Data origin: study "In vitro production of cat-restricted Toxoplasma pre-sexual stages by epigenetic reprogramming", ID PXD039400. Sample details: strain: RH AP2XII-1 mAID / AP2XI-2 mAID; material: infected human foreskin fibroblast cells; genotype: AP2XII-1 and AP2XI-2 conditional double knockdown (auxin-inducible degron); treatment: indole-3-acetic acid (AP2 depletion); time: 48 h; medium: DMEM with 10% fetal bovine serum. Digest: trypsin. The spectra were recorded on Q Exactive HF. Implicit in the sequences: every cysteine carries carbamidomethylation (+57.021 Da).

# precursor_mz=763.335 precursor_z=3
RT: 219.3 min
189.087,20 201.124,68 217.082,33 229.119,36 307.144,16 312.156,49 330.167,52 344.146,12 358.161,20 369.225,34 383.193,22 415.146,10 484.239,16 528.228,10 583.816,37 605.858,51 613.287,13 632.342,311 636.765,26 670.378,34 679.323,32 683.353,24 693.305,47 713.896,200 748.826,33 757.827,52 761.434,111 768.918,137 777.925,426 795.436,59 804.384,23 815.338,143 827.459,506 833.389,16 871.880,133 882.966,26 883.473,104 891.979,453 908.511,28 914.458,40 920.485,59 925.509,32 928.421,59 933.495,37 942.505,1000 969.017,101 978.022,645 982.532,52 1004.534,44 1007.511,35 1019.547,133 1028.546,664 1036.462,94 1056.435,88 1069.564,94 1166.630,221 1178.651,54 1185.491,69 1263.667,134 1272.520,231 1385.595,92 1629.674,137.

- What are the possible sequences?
  SESELIDELSEDFDRSECK
Posterior probability: 99%
Other contenders: nothing close

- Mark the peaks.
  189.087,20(a(2)) 201.124,68(unassigned) 217.082,33(b(2)) 229.119,36(unassigned) 307.144,16(y(2)) 312.156,49(unassigned) 330.167,52(unassigned) 344.146,12(unassigned) 358.161,20(unassigned) 369.225,34(unassigned) 383.193,22(unassigned) 415.146,10(b(4)-H2O) 484.239,16(unassigned) 528.228,10(b(5)-H2O) 583.816,37(unassigned) 605.858,51(unassigned) 613.287,13(unassigned) 632.342,311(unassigned) 636.765,26(y(10)++) 670.378,34(unassigned) 679.323,32(y(5)) 683.353,24(unassigned) 693.305,47(y(11)++) 713.896,200(unassigned) 748.826,33(y(12)-H2O++) 757.827,52(y(12)++) 761.434,111(unassigned) 768.918,137(unassigned) 777.925,426(unassigned) 795.436,59(unassigned) 804.384,23(unassigned) 815.338,143(y(13)++) 827.459,506(unassigned) 833.389,16(unassigned) 871.880,133(y(14)++) 882.966,26(unassigned) 883.473,104(unassigned) 891.979,453(unassigned) 908.511,28(unassigned) 914.458,40(unassigned) 920.485,59(unassigned) 925.509,32(unassigned) 928.421,59(y(15)++) 933.495,37(unassigned) 942.505,1000(unassigned) 969.017,101(unassigned) 978.022,645(unassigned) 982.532,52(unassigned) 1004.534,44(unassigned) 1007.511,35(unassigned) 1019.547,133(unassigned) 1028.546,664(unassigned) 1036.462,94(y(17)++) 1056.435,88(y(8)) 1069.564,94(unassigned) 1166.630,221(unassigned) 1178.651,54(unassigned) 1185.491,69(y(9)) 1263.667,134(unassigned) 1272.520,231(y(10)) 1385.595,92(y(11)) 1629.674,137(y(13)).

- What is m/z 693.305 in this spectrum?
  The ion y(11)++ accounts for m/z 693.305: the last 11 residues (LSEDFDRSECK), charge 2+.

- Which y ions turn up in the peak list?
  y2, y5, y8, y9, y10, y11, y12, y13, y14, y15 and y17.

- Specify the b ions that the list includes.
  b2.